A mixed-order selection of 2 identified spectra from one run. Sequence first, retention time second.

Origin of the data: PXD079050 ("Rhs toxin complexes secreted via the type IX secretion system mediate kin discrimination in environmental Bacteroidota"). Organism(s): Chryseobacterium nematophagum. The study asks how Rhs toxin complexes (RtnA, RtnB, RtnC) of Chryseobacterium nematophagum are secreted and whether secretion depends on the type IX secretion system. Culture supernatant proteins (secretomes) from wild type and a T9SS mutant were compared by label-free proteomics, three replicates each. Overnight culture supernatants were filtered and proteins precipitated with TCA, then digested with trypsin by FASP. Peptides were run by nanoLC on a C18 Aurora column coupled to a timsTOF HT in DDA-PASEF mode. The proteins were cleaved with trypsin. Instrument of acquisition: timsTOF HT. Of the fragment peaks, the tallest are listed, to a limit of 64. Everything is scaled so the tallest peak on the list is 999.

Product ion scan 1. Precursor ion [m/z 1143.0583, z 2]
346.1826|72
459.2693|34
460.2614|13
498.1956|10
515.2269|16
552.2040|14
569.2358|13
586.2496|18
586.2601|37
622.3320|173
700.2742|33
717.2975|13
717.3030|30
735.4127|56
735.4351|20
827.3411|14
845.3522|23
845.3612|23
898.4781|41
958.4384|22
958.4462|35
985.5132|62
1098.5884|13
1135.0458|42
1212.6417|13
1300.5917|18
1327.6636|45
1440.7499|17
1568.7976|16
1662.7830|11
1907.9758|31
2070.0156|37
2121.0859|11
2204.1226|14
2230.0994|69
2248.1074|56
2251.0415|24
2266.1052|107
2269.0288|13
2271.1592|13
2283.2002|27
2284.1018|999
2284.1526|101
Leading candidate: NTNGQAMQIDNLSYIYLGNR [99%]
Peak labels: 622.3320 [y5] | 346.1826 [y3] | 985.5132 [y8] | 735.4127 [y6] | 1327.6636 [y11] | 898.4781 [y7] | 586.2601 [b6] | 2070.0156 [y18] | 459.2693 [y4] | 700.2742 [b7-NH3] | 845.3612 [b8] | 958.4384 [b9] | 1300.5917 [b12] | 1440.7499 [y12] | 515.2269 [b5] | 1568.7976 [y13] | 827.3411 [b8-H2O] | 569.2358 [b6-NH3] | 1212.6417 [y10] | 717.2975 [b7] | 1098.5884 [y9] | 498.1956 [b5-NH3]
Retention time: 49.6 min

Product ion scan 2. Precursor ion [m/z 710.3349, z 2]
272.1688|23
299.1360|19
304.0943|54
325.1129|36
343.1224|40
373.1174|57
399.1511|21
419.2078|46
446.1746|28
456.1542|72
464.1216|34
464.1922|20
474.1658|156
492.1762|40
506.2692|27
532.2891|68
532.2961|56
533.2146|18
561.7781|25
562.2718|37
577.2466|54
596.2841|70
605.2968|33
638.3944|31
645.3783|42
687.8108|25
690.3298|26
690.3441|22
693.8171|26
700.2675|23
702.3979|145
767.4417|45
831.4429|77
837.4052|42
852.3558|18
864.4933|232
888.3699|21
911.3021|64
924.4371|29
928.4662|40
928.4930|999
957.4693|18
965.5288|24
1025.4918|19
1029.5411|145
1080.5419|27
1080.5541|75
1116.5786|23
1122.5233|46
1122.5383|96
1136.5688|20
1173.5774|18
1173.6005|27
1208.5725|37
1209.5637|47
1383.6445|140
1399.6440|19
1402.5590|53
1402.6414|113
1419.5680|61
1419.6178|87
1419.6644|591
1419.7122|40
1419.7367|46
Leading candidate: MDGSTPEGIIM[+15.9949]PR [99%]
Peak labels: 928.4930 [y8] | 1419.6644 [precursor] | 864.4933 [y8-CH4SO] | 474.1658 [b5-H2O] | 702.3979 [y6] | 1029.5411 [y9] | 831.4429 [y7] | 532.2891 [y4] | 373.1174 [b4-H2O] | 304.0943 [b3] | 419.2078 [y3] | 767.4417 [y7-CH4SO] | 645.3783 [y5] | 492.1762 [b5] | 506.2692 [y9-H2O^2] | 1173.6005 [y11] | 272.1688 [y2] | 700.2675 [b7-H2O] | 1116.5786 [y10] | 888.3699 [b9]
Retention time: 33.2 min